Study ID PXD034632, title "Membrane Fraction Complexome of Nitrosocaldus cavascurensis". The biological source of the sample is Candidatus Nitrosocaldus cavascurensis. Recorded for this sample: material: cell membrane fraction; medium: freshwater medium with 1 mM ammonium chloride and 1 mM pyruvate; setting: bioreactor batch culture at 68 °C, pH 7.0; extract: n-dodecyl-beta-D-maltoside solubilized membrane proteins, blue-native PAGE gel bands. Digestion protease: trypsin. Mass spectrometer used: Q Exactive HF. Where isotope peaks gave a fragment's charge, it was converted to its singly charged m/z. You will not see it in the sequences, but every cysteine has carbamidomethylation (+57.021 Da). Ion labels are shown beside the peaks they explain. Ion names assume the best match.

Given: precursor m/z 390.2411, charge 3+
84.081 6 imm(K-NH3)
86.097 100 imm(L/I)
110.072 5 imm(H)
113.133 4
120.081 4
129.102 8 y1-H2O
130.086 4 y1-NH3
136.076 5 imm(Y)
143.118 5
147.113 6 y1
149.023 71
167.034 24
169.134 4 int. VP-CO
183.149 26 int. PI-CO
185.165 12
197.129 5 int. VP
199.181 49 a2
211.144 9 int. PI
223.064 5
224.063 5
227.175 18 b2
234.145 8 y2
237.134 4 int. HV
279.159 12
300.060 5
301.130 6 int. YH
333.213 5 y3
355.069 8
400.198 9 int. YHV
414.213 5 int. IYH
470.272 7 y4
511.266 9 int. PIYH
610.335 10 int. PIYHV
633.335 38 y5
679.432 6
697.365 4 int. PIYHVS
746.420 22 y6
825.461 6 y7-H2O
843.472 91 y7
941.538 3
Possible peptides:
* LIVPIYHVSK, almost certain, 99%
PTMs: none
Chemical formula: C57H93N13O13
Mass error: -0.1 ppm
Matched intensity: 74%
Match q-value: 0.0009
Taxon: Candidatus Nitrosocaldus
Measured neutral mass: 1167.701 Da
Stretches of unproven order: none